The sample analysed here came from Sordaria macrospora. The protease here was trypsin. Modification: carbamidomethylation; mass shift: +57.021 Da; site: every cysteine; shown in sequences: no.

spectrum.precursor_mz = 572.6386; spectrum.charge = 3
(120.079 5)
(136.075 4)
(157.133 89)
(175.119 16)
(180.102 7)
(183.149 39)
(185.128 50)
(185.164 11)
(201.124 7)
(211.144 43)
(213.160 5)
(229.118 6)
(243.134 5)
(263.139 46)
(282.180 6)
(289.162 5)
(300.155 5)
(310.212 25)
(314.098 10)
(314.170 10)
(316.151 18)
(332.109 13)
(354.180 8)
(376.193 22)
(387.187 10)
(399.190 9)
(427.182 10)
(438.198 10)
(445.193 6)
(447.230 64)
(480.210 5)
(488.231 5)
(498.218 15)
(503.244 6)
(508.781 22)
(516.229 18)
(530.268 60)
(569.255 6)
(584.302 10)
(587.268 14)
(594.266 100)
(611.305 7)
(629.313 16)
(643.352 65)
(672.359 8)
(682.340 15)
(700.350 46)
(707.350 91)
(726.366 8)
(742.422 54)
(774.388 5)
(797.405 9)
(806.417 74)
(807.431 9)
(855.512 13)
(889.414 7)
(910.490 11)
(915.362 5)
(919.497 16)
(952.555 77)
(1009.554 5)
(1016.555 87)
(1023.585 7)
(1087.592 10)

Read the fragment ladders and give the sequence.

The precursor at m/z 572.6386, charge 3+, has a neutral mass of 1714.894 Da.

The y ladder begins at 19.018 (water plus a proton) and is read from the C-terminus:
y1 175.119: +156.101 = R
y2 289.162: +114.043 = N
y3 376.193: +87.031 = S
y4 447.230: +71.037 = A
y5 594.266: +147.036 = M(+15.99)
y6 707.350: +113.084 = L/I
y7 806.417: +99.067 = V
y8 919.497: +113.080 = L/I
y9 1016.555: +97.058 = P
y10 1087.592: +71.037 = A
MH+ minus the last y ion: 628.31 = a stretch of undetermined residues

b-ion series, N-terminus onward, starting at 1.007 (a proton):
b2 185.128: +184.121 = tentatively A + L/I, order unknown
b3 314.170: +129.042 = E
b5 516.229: +202.059 = tentatively A + M, or D + S, order unknown
b6 629.313: +113.084 = L/I
b7 700.350: +71.037 = A
b8 797.405: +97.055 = P
b9 910.490: +113.085 = L/I
b10 1009.554: +99.064 = V

That gives [184.121]E[202.059]LAPLVLM[+15.9949]ASNR; these steps do not settle the rest. Any L could be I.

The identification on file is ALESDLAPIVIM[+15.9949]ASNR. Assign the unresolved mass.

AL weighs 184.121, for the gap of 184.121.
SD weighs 202.059, for the gap of 202.059.
Peptide mass: 1714.892 Da (calculated).

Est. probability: 99%
Ion assignments:
a2 157.133
y1 175.119
int. PI-CO 183.149
b2 185.128
int. IV-CO 185.164
int. DL-CO 201.124
int. PI 211.144
int. IV 213.160
int. DL 229.118
int. LE 243.134
int. LAP 282.180
y2 289.162
int. DLA 300.155
int. PIV 310.212
int. ESD-H2O 314.098
b3 314.170
int. SDL 316.151
int. ESD 332.109
y6^2 354.180
y3 376.193
int. SDLA 387.187
int. LESD 445.193
y4 447.230
a5 488.231
b5-H2O 498.218
y9^2 508.781
b5 516.229
y5-CH4SO 530.268
y5 594.266
b6-H2O 611.305
b6 629.313
y6-CH4SO 643.352
a7 672.359
b7-H2O 682.340
b7 700.350
y6 707.350
y7-CH4SO 742.422
b8 797.405
y7 806.417
b9 910.490
y8 919.497
y9-CH4SO 952.555
b10 1009.554
y9 1016.555
y10 1087.592